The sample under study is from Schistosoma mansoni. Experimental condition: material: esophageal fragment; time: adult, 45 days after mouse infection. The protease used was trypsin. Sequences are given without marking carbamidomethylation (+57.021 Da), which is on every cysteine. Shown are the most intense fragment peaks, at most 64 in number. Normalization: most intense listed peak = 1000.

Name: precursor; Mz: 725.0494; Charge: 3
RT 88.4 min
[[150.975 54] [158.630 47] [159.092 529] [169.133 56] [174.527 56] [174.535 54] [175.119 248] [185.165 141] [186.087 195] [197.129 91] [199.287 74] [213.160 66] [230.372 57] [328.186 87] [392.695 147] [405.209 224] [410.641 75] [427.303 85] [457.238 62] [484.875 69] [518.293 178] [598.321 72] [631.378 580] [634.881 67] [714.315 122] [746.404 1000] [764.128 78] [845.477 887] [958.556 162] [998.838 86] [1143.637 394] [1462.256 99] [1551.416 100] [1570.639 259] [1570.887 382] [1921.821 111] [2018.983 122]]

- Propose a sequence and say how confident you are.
  IVEM[Oxidation]NQLWGQLVDLITER, probability 99%

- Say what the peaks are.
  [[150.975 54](?) [158.630 47](?) [159.092 529](imm W) [169.133 56](?) [174.527 56](?) [174.535 54](?) [175.119 248](y1) [185.165 141](a2) [186.087 195](int(GQ)) [197.129 91](?) [199.287 74](?) [213.160 66](b2) [230.372 57](?) [328.186 87](int(LVD)) [392.695 147](?) [405.209 224](y3) [410.641 75](?) [427.303 85](?) [457.238 62](?) [484.875 69](?) [518.293 178](y4) [598.321 72](?) [631.378 580](y5) [634.881 67](?) [714.315 122](b6-NH3) [746.404 1000](y6) [764.128 78](?) [845.477 887](y7) [958.556 162](y8) [998.838 86](?) [1143.637 394](y10) [1462.256 99](?) [1551.416 100](?) [1570.639 259](?) [1570.887 382](?) [1921.821 111](?) [2018.983 122](?)]

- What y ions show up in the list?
  y1, y3, y4, y5, y6, y7, y8 and y10.

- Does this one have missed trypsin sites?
  Missed cleavages: none.

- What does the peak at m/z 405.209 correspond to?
  Peak m/z 405.209 -> y3: the last 3 residues (TER), charge 1+.

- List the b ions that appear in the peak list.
  b2.